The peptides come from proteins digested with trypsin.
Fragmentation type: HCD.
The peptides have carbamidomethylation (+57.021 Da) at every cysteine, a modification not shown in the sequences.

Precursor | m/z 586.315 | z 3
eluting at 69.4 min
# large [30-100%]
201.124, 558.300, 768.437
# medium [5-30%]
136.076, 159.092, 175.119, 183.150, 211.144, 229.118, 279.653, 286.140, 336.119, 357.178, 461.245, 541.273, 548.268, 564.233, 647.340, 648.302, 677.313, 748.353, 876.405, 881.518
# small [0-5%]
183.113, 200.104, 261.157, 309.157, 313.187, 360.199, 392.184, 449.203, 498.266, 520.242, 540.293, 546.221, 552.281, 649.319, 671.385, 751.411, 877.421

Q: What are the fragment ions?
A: 768.44 [y_7]; 558.30 [y_5]; 201.12 [a_2]; 136.08 [immonium Y]; 183.15 [int. IP-CO]; 336.12 [int. YGD]; 279.65 [y_5++]; 229.12 [b_2]; 211.14 [int. IP]; 677.31 [b_6]; 748.35 [b_7]; 541.27 [y_5-NH3]; 461.25 [y_4]; 881.52 [y_8]; 175.12 [y_1]; 357.18 [int. GDLA]; 876.41 [b_8]; 286.14 [int. GDL]; 564.23 [b_5]; 449.20 [b_4]; 671.39 [y_6]; 200.10 [int. AQ]; 360.20 [y_3]; 649.32 [a_6]; 540.29 [y_5-H2O]; 751.41 [y_7-NH3]; 392.18 [b_3]; 546.22 [b_5-H2O]; 313.19 [int. LAQ]

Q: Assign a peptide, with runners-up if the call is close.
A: DLYGDLAQIPIPTQGR
Conf.: 99%
Could also be: -